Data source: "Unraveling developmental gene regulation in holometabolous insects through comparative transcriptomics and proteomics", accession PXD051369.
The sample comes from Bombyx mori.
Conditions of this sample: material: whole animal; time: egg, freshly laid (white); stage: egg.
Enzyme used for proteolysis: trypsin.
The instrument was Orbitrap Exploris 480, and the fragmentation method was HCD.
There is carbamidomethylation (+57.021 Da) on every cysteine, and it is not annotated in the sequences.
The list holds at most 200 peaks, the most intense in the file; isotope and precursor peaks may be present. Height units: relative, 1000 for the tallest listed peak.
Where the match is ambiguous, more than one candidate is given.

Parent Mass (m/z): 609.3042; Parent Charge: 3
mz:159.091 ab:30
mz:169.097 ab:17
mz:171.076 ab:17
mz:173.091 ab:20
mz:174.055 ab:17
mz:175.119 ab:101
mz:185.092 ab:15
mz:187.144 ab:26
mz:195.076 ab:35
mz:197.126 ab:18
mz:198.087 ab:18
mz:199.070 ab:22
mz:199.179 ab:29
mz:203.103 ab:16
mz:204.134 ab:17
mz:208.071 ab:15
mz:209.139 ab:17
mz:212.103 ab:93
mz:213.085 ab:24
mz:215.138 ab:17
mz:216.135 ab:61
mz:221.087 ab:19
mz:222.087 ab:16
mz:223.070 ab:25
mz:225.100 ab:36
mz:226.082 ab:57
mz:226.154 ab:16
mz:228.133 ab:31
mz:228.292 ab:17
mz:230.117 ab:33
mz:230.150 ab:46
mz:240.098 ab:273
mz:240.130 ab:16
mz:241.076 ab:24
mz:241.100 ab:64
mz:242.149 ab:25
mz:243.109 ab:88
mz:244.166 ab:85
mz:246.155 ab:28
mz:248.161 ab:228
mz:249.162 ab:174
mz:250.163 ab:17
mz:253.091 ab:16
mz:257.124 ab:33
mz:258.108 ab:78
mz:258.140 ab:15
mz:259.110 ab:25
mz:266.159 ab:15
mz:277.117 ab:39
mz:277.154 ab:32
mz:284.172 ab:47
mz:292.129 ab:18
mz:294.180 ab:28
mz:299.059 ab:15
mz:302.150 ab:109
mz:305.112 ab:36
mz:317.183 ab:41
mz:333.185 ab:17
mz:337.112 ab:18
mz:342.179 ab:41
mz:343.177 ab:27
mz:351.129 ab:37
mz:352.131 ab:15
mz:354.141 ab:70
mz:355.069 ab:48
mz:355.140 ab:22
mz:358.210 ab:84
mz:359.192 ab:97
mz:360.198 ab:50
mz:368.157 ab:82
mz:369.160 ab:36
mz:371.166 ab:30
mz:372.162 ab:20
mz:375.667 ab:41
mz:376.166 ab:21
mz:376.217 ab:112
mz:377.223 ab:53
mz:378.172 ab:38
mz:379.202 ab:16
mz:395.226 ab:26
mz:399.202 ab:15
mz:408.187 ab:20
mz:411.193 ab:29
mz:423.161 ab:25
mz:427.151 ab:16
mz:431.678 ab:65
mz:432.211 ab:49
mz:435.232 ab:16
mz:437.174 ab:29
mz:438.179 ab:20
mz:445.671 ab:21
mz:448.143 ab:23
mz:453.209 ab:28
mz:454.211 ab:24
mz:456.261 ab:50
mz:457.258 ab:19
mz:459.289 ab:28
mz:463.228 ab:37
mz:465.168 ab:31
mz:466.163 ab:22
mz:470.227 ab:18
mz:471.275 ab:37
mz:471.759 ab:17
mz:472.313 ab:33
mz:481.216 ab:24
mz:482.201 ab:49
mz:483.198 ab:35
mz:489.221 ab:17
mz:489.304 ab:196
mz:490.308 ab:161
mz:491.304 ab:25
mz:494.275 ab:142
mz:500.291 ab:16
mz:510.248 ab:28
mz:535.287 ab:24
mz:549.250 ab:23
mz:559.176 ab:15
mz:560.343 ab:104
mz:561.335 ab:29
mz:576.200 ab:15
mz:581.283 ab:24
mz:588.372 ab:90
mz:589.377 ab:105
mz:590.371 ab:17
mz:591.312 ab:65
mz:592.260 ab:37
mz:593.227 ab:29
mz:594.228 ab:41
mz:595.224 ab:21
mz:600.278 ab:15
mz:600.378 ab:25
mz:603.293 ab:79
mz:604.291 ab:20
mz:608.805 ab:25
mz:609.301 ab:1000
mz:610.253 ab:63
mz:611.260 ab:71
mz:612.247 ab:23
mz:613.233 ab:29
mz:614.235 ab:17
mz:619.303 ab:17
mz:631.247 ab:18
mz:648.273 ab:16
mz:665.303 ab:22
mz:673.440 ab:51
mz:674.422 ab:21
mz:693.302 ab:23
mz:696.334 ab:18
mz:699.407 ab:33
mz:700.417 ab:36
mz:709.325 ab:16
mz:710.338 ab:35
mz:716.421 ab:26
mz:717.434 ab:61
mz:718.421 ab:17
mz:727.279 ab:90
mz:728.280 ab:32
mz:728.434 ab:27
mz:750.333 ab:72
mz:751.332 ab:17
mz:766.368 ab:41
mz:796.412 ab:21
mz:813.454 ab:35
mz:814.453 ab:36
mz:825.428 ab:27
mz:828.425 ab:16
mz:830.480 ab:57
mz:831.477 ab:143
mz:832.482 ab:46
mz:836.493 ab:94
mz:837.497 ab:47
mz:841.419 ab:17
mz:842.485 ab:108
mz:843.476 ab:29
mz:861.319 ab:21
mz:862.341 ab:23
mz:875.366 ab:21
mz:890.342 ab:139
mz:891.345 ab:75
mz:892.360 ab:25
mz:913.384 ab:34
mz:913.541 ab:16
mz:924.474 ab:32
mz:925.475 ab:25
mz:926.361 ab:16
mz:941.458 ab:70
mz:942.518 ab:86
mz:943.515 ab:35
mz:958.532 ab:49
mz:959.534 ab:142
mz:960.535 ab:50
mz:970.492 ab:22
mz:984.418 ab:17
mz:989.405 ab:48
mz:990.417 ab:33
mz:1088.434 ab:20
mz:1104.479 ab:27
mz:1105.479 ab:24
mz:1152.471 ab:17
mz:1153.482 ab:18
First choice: RGEIM(+15.99)M(+15.99)YANQQLLAR, 90%
Chemical formula: C76H128N24O24S2; Monoisotopic mass: 1824.8975 Da; Intensity explained: 9%; Bond coverage: 10 of 14; Neutral mass: 1824.891 Da
Annotation: 175.119 y1, 246.155 y2, 600.378 y5, 728.434 y6, 842.485 y7, 457.258 y8^2, 343.177 b3, 456.261 b4, 603.293 b5, 302.150 b5^2, 750.333 b6, 375.667 b6^2, 913.384 b7, 984.418 b8, 376.166 b6^2 isotope, 604.291 b5 isotope, 751.332 b6 isotope